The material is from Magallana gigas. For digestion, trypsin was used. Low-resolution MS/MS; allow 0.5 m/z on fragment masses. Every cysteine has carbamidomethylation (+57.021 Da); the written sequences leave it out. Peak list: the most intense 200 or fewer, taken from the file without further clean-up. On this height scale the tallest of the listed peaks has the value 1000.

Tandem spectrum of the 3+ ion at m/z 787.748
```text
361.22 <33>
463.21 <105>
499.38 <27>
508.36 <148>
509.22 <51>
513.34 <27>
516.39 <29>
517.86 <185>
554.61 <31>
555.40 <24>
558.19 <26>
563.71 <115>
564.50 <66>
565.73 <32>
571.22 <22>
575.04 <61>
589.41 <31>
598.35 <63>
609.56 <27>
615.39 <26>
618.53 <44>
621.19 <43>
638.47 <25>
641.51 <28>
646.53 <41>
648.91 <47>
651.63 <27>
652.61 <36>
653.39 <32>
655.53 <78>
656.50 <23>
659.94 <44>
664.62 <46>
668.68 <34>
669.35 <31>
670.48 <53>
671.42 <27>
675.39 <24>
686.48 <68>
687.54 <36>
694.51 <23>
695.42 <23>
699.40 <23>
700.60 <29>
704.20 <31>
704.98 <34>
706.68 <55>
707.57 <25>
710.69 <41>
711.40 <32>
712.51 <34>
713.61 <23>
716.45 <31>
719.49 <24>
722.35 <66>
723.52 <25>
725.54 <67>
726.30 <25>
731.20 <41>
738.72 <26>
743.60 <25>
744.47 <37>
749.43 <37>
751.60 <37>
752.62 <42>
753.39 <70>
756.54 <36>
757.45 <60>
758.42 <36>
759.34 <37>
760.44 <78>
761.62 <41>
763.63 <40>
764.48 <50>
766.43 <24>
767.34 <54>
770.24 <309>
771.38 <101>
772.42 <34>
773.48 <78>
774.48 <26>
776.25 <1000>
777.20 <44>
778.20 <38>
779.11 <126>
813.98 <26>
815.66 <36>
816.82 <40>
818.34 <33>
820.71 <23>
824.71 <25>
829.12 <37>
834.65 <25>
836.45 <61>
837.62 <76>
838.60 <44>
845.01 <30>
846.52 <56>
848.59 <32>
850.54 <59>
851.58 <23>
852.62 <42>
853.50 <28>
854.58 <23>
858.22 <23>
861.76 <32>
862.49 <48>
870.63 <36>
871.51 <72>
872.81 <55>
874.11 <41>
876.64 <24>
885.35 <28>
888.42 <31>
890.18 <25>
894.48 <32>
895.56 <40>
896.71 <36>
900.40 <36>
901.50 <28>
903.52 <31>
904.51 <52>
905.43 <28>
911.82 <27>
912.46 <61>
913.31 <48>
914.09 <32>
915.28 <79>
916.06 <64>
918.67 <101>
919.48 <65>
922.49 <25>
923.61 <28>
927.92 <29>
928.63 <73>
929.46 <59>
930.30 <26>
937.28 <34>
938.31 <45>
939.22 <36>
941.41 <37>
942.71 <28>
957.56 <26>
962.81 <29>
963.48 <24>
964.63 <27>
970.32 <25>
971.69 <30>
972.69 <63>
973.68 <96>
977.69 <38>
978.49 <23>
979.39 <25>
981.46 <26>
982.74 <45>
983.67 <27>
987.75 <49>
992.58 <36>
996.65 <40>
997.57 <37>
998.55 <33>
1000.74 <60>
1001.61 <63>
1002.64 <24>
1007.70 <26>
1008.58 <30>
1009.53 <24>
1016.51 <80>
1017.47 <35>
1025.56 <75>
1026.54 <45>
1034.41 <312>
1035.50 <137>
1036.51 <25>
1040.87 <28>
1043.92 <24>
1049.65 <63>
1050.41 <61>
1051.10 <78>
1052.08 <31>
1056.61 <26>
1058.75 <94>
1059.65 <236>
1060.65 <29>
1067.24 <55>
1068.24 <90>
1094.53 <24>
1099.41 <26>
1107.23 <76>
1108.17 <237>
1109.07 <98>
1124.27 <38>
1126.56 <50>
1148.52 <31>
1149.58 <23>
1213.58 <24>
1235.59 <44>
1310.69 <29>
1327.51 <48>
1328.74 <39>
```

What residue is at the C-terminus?
K, lysine.

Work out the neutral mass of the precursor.
From (m/z − 1.00728) × 3 we get 2360.222 Da.

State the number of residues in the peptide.
A total of 22 residues.

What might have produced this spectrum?
* LIGDSALNQLTSNPTNTIFDVK | 99%

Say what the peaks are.
1034.41 = y9, 1108.17 = b21++, 517.86 = y9++, 508.36 = y4, 1035.50 = y9 13C, 563.71 = b11++, 918.67 = b18-H2O++, 1058.75 = b20++, 1068.24 = y20++, 1016.51 = y9-H2O, 1025.56 = b10, 912.46 = b9, 836.45 = y7, 509.22 = y4 13C, 1126.56 = b11, 1026.54 = b10 13C, 1235.59 = y11, 1017.47 = y9-H2O 13C, 361.22 = y3

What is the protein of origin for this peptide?
78 kDa glucose-regulated protein (CGI_10028173, K1S3J4), residues 72 to 93 (not unique: other genes encoding it, 2).

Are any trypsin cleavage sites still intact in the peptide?
The peptide contains none.

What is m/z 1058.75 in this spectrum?
m/z 1058.75, ion b20++, the first 20 residues (LIGDSALNQLTSNPTNTIFD), charge 2+.